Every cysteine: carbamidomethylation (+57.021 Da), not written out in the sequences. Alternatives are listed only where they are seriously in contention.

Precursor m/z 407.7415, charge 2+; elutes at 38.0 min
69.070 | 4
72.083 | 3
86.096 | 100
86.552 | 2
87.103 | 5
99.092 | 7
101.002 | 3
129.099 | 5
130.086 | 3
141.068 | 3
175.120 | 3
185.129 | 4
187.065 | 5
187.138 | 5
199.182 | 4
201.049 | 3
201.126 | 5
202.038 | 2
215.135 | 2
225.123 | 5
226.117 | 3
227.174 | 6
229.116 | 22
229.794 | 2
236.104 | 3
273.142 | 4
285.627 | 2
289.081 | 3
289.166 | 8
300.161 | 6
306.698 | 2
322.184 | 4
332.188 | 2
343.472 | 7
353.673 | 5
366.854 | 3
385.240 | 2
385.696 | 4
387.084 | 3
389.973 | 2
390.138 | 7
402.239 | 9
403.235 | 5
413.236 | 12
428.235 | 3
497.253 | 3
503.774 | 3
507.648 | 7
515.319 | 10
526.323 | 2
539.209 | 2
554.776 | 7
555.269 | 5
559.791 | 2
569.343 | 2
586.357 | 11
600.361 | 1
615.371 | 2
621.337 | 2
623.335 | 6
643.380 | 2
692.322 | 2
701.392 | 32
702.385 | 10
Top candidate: ALDLLNR - 80%
Neutral mass: 813.468 Da
Peak labels:
69.070 | 4 (?)
72.083 | 3 (?)
86.096 | 100 (immonium L/I)
86.552 | 2 (?)
87.103 | 5 (?)
99.092 | 7 (?)
101.002 | 3 (?)
129.099 | 5 (?)
130.086 | 3 (?)
141.068 | 3 (?)
175.120 | 3 (y1)
185.129 | 4 (b2)
187.065 | 5 (?)
187.138 | 5 (?)
199.182 | 4 (?)
201.049 | 3 (?)
201.126 | 5 (?)
202.038 | 2 (?)
215.135 | 2 (?)
225.123 | 5 (?)
226.117 | 3 (?)
227.174 | 6 (?)
229.116 | 22 (?)
229.794 | 2 (?)
236.104 | 3 (?)
273.142 | 4 (?)
285.627 | 2 (?)
289.081 | 3 (?)
289.166 | 8 (y2)
300.161 | 6 (b3)
306.698 | 2 (?)
322.184 | 4 (?)
332.188 | 2 (?)
343.472 | 7 (?)
353.673 | 5 (?)
366.854 | 3 (?)
385.240 | 2 (?)
385.696 | 4 (?)
387.084 | 3 (?)
389.973 | 2 (?)
390.138 | 7 (?)
402.239 | 9 (y3)
403.235 | 5 (?)
413.236 | 12 (b4)
428.235 | 3 (?)
497.253 | 3 (?)
503.774 | 3 (?)
507.648 | 7 (?)
515.319 | 10 (?)
526.323 | 2 (b5)
539.209 | 2 (?)
554.776 | 7 (?)
555.269 | 5 (?)
559.791 | 2 (?)
569.343 | 2 (?)
586.357 | 11 (?)
600.361 | 1 (?)
615.371 | 2 (?)
621.337 | 2 (?)
623.335 | 6 (b6-NH3)
643.380 | 2 (?)
692.322 | 2 (?)
701.392 | 32 (?)
702.385 | 10 (?)

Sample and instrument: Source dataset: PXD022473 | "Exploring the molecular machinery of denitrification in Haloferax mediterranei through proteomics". Sample organism: Haloferax mediterranei ATCC 33500. Recorded for this sample: strain: R-4 (ATCC 33500); material: membrane fraction (detergent micelles); genotype: wild type; treatment: anaerobic with 50 mM nitrate (denitrifying); time: 6 days anaerobic incubation; medium: 20% salt water with 0.5% yeast extract; extract: Triton X-100 solubilised membrane proteins; method: reversed-phase peptide LC, positive ESI QTOF, Auto MS/MS. Digested with trypsin. MS/MS fragmentation: CID.